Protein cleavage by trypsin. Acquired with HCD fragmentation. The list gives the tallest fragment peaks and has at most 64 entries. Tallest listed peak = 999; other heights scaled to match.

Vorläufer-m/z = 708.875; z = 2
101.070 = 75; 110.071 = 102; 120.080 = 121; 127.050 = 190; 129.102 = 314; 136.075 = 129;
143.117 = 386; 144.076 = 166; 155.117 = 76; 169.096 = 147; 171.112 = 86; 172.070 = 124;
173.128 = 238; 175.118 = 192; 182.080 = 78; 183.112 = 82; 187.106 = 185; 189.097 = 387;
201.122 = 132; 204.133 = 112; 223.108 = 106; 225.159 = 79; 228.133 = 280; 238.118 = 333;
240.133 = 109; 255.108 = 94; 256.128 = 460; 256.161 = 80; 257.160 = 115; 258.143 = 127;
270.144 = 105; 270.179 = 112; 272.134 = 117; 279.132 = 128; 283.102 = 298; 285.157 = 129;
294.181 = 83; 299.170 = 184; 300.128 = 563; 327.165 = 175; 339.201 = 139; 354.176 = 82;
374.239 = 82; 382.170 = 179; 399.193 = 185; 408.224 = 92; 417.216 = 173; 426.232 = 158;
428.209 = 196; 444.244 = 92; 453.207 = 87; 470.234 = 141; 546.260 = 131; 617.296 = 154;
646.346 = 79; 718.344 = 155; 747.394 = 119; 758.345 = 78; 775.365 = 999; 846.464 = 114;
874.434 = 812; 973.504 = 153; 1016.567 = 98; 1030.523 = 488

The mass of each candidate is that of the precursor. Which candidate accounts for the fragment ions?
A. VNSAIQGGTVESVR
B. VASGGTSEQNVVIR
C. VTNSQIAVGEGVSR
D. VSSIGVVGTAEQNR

Answer: D

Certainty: 0.99
Peak annotations: 101.07: imm Q, 169.10: b2-H2O, 175.12: y1, 187.11: b2, 240.13: int. SIG-H2O, 256.13: b3-H2O, 258.14: int. SIG, 270.18: int. IGV, 272.13: y2-NH3, 417.22: y3, 426.23: b5-H2O, 444.24: b5, 546.26: y4, 617.30: y5, 718.34: y6, 758.35: y7-NH3, 775.37: y7, 874.43: y8, 973.50: y9, 1030.52: y10